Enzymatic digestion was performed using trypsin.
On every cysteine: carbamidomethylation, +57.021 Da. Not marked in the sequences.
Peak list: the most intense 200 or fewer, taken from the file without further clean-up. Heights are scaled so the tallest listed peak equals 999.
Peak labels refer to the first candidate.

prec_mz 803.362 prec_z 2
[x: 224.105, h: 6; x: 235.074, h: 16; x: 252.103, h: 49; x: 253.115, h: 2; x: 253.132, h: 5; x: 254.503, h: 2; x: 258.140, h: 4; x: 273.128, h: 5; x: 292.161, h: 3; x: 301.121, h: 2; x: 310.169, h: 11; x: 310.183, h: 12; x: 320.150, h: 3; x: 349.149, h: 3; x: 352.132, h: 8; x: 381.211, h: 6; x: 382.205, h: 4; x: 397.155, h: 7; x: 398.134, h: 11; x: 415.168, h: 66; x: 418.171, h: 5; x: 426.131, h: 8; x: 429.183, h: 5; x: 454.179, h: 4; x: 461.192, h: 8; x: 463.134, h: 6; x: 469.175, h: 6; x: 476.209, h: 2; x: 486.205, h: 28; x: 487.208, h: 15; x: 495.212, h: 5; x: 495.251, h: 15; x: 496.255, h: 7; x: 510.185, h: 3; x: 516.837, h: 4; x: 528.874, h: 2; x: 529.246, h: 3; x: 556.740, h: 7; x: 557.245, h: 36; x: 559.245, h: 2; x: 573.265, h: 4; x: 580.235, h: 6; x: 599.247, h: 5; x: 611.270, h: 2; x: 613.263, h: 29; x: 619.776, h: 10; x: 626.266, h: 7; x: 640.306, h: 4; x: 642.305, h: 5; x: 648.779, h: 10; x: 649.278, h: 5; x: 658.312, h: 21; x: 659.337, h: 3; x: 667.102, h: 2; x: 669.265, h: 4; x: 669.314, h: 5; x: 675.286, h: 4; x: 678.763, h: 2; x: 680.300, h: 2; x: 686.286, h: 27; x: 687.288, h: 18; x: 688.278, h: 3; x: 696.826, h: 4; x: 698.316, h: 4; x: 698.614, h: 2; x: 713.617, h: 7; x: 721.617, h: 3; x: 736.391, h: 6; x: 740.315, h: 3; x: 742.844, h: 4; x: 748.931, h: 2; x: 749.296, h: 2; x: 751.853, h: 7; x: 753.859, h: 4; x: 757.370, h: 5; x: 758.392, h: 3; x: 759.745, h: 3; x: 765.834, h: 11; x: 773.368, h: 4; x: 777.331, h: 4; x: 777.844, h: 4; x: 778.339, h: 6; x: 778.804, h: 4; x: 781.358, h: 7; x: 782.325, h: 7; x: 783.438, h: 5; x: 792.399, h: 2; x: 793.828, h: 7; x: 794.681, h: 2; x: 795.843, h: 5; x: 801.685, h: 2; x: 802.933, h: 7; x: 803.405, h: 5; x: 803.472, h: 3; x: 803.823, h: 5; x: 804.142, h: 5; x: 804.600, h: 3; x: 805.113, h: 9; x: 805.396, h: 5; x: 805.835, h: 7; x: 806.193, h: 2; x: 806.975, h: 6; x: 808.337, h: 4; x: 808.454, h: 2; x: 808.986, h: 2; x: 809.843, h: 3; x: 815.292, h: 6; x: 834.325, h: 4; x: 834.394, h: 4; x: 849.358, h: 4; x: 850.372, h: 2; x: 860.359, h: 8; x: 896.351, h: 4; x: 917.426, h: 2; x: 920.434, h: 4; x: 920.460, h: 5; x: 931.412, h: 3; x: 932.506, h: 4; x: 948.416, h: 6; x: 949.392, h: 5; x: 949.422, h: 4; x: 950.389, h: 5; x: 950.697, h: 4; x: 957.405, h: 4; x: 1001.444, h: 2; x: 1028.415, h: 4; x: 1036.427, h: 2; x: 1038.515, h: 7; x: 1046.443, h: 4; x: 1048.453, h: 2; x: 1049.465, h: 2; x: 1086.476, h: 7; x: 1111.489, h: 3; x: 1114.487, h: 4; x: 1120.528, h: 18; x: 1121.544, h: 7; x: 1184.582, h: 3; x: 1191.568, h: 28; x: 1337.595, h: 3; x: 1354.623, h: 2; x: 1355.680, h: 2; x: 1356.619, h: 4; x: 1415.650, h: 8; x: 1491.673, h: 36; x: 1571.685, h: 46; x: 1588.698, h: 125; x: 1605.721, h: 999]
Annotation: 310.17 [y2 +YK]; 381.21 [y3 +A]; 495.25 [y4 +N]; 658.31 [y5 +Y]; 757.37 [y6 +V]; 920.43 [y7 +Y]; 1120.53 [y9 +AE]; 1191.57 [y10 +A]; 1354.62 [y11 +Y]; 1491.67 [y12 +H]; 252.10 [b2 +NH]; 415.17 [b3 +Y]; 486.21 [b4 +A]; 557.25 [b5 +A]; 686.29 [b6 +E]; 849.36 [b7 +Y]; 948.42 [b8 +V]; 1111.49 [b9 +Y]; 613.26 [b10^2 +N]; 648.78 [b11^2 +A]; 292.16 [y2-18]; 1337.60 [y11-17]; 397.16 [b3-18]; 469.18 [b4-17]; 669.27 [b6-17]; 529.25 [a5]; 1605.72 [precursor]; 487.21 [b4 isotope]; 496.26 [y4 isotope]; 649.28 [b11^2 isotope]; 687.29 [b6 isotope]; 949.42 [b8 isotope]
First choice: NHYAAEYVYNAYK
Reliability: confident, 99%
Molecular formula: C75H100N18O22; Calculated monoisotopic mass: 1604.7260 Da; Intensity explained: 68%; Backbone bonds with an ion: 11 of 12; Measured neutral mass: 1604.709 Da